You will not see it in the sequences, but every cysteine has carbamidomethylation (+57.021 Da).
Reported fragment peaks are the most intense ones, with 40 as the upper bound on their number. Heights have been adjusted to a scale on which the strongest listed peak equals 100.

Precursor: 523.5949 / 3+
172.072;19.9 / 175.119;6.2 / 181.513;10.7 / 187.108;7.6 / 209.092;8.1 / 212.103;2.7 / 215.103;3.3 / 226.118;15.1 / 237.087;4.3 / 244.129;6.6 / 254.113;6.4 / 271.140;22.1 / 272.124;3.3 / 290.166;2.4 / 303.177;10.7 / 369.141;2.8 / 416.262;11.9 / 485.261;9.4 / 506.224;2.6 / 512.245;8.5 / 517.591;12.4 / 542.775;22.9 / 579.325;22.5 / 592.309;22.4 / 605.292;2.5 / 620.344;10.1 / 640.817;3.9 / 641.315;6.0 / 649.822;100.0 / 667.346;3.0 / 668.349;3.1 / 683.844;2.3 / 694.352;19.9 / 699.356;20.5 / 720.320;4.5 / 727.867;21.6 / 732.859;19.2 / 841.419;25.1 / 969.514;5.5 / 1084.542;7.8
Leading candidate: NGVDVDKFDYLQR 0.99
Precursor error: -0.1 ppm; Intensity explained: 81%; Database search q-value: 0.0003; Observed mass: 1567.763 Da; Residues the ladder does not order: none
Labelled peaks:
172.072;19.9 (b2) / 175.119;6.2 (y1) / 181.513;10.7 (?) / 187.108;7.6 (internal VD-CO) / 209.092;8.1 (?) / 212.103;2.7 (?) / 215.103;3.3 (internal VD) / 226.118;15.1 (?) / 237.087;4.3 (?) / 244.129;6.6 (internal DK) / 254.113;6.4 (b3-NH3) / 271.140;22.1 (b3) / 272.124;3.3 (internal GVD) / 290.166;2.4 (y4^2+) / 303.177;10.7 (y2) / 369.141;2.8 (b4-NH3) / 416.262;11.9 (y3) / 485.261;9.4 (y7^2+) / 506.224;2.6 (internal DKFD) / 512.245;8.5 (?) / 517.591;12.4 (precursor-H2O^3+) / 542.775;22.9 (y8^2+) / 579.325;22.5 (y4) / 592.309;22.4 (y9^2+) / 605.292;2.5 (?) / 620.344;10.1 (?) / 640.817;3.9 (y10-H2O^2+) / 641.315;6.0 (y10-NH3^2+) / 649.822;100.0 (y10^2+) / 667.346;3.0 (?) / 668.349;3.1 (?) / 683.844;2.3 (?) / 694.352;19.9 (y5) / 699.356;20.5 (y11^2+) / 720.320;4.5 (?) / 727.867;21.6 (y12^2+) / 732.859;19.2 (?) / 841.419;25.1 (y6) / 969.514;5.5 (y7) / 1084.542;7.8 (y8)

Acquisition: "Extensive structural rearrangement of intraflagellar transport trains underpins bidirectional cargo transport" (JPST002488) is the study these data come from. The sample is from Chlamydomonas reinhardtii. Experimental condition: strain: CC-4422 (dhc1b-3, mt+); genotype: dhc1b-3 temperature-sensitive dynein-2 heavy chain mutant; material: cilia; treatment: 34 °C for 10 hours, in situ DSSO cross-linking; medium: Tris-acetate-phosphate (TAP); extract: DSSO cross-linked peptides, size exclusion chromatography fraction; fraction: SEC B12. The peptides come from proteins digested with trypsin. Which instrument? Orbitrap Eclipse.